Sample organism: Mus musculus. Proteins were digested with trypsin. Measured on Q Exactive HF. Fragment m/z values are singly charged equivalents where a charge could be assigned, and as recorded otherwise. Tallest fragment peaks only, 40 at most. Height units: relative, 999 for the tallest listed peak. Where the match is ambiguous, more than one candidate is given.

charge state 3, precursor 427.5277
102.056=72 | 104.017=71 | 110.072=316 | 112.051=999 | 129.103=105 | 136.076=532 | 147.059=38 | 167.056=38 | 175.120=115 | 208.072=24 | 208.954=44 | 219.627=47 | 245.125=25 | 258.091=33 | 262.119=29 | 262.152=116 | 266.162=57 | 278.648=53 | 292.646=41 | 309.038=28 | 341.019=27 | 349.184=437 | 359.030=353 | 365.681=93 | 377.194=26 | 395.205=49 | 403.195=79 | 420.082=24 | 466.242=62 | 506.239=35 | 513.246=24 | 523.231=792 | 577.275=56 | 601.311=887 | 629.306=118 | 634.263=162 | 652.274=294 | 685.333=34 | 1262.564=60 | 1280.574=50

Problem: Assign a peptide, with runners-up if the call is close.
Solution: HKEAYEC(+71.04)SSR, probability 90%

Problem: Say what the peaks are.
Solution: 175.120 = y1, 262.152 = y2, 349.184 = y3, 523.231 = y4, 262.119 = y4++, 652.274 = y5, 266.162 = b2, 395.205 = b3, 466.242 = b4, 629.306 = b5, 245.125 = y2-NH3, 634.263 = y5-H2O, 377.194 = b3-H2O, 601.311 = a5, 1280.574 = p, 102.056 = imm E, 110.072 = imm H, 136.076 = imm Y

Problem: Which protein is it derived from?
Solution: Zinc finger CCCH type containing 7B (Zc3h7b, F8VPP8), residues 132 to 141 (not unique: other genes encoding it, 1).